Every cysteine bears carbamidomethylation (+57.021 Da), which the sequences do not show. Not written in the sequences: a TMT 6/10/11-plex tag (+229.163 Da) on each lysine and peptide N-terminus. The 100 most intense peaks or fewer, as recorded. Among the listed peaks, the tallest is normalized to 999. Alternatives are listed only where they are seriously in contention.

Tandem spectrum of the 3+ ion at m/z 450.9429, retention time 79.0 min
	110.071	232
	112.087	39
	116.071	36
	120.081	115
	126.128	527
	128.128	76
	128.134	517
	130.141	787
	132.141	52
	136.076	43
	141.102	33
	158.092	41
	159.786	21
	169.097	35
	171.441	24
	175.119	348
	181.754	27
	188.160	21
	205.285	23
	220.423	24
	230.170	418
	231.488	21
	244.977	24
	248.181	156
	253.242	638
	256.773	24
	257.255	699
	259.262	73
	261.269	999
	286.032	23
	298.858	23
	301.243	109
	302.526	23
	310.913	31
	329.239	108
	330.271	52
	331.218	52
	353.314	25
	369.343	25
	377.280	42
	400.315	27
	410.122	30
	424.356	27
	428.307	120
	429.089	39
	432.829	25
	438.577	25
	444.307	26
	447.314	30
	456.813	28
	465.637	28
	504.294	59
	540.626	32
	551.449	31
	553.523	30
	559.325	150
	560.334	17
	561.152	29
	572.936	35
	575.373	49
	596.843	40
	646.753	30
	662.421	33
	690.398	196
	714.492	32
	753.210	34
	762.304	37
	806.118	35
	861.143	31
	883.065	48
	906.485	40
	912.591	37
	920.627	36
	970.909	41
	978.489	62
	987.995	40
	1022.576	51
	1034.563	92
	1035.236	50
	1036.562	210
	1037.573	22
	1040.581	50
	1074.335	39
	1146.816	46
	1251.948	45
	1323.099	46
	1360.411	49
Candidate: VVFDKER
Estimated probability: 90%
Mods: only the fixed ones | Elemental formula: C56[13C]8H105N13[15N]2O16 | Calculated monoisotopic mass: 1349.8073 Da | Bond coverage: 5 of 6 | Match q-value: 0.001 | From protein: NAD(P)H oxidase (H2O2-forming) (MGAL_10B090349, A0A8B6GX76) | Species: Mytilus galloprovincialis | Stretches of unproven order: K5-E6
Assigned peaks: 112.09 = R-NH3 immonium, 120.08 = F immonium, 126.13 = reporter, 128.13 = reporter, 128.13 = reporter, 130.14 = reporter, 158.09 = y1-NH3+, 175.12 = y1+, 230.17 = cleaved tag, 301.24 = a1+, 329.24 = b1+, 331.22 = y3++, 400.32 = a2+, 428.31 = b2+, 575.37 = b3+, 690.40 = b4+, 906.49 = y5-NH3+, 1022.58 = y6+

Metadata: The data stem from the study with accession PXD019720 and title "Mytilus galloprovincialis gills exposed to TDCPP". In terms of species, the sample is from Mytilus galloprovincialis. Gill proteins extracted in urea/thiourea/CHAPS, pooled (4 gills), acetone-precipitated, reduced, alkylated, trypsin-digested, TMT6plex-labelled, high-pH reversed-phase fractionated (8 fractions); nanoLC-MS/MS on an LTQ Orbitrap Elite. The protease used was trypsin. Instrument: LTQ Orbitrap Elite.